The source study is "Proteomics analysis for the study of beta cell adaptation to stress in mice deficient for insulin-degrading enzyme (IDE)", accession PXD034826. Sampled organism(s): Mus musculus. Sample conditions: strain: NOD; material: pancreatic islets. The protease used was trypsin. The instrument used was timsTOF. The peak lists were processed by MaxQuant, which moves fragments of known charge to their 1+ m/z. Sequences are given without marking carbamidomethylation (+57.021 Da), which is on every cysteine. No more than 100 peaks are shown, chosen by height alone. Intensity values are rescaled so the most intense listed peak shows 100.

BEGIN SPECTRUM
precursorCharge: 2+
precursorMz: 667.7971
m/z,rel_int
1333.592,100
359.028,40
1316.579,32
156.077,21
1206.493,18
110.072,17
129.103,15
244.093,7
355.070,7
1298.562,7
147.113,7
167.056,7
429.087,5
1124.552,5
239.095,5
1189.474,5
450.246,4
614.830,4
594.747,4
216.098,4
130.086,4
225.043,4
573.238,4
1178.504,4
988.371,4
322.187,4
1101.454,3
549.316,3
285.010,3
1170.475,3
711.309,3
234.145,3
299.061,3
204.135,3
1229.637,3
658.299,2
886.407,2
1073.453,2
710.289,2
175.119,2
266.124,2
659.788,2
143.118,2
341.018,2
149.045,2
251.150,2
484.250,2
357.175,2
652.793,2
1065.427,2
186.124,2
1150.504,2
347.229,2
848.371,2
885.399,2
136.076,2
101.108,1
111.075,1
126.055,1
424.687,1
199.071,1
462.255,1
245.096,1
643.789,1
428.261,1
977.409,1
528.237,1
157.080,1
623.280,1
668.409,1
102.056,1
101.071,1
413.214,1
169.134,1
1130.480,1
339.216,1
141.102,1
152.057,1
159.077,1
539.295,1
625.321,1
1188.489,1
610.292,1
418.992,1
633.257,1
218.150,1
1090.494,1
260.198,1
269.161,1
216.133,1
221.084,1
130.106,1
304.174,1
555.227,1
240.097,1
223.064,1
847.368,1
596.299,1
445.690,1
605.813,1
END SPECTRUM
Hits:
1. KGNKEDYDLSK with a calcium ion in place of two protons (+37.947 Da) (unlocalised) (low, 40%)
Observed mass: 1333.580 Da
Fragment ions: [(101.108, "a1"), (102.056, "E immonium"), (129.103, "y1-H2O"), (130.086, "y1-NH3"), (130.106, "y1-H2O 13C"), (136.076, "Y immonium"), (147.113, "y1"), (186.124, "b2"), (216.133, "y2-H2O"), (234.145, "y2"), (347.229, "y3"), (428.261, "b4"), (462.255, "y4"), (539.295, "b5-H2O"), (594.747, "b10²⁺"), (625.321, "y5"), (988.371, "b8"), (1073.453, "a9"), (1101.454, "b9"), (1170.475, "b10-H2O"), (1188.489, "b10"), (1189.474, "y10-NH3"), (1206.493, "y10")]